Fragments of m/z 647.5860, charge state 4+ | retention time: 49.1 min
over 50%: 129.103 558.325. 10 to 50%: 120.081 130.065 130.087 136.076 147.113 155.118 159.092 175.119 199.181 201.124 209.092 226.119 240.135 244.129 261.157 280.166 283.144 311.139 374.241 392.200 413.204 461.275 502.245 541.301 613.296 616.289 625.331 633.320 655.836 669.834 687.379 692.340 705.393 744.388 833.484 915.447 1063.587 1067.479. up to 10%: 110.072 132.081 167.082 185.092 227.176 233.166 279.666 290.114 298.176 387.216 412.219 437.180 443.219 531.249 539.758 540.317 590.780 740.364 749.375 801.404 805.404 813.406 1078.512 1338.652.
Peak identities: 120.081 is immonium F; 129.103 is y1-H2O; 130.087 is y1-NH3; 136.076 is immonium Y; 147.113 is y1; 159.092 is immonium W; 167.082 is internal PS-H2O; 185.092 is internal PS; 201.124 is internal SL; 244.129 is y2-NH3; 261.157 is y2; 279.666 is y5 2+; 280.166 is internal PSL-H2O; 283.144 is internal YF-CO; 298.176 is internal PSL; 311.139 is internal YF; 374.241 is y3; 387.216 is b3; 392.200 is b7-H2O 2+; 412.219 is internal PSLN; 461.275 is y4; 502.245 is b4; 531.249 is b9-NH3 2+; 539.758 is b9 2+; 540.317 is y5-H2O; 541.301 is y5-NH3; 558.325 is y5; 613.296 is b10 2+; 616.289 is b5; 625.331 is y10 2+; 669.834 is b11 2+; 687.379 is y6-H2O; 705.393 is y6; 744.388 is b6; 801.404 is b7; 813.406 is b13 2+; 833.484 is y7; 915.447 is b8; 1063.587 is y9; 1078.512 is b9; 1338.652 is b11
Hits: {"VMRDNKGNYFLWTEKFPSLNK": 0.99}
PTMs: none
Error: +3.7 ppm
Intensity explained: 73%
Cleavages seen: 18 of 20
Protein match: GRB2-related adapter protein 2 (GRAP2, O75791)
Organism: Homo sapiens

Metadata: Source species: Homo sapiens. Digestion of the proteins employed trypsin. The method of fragmentation was HCD.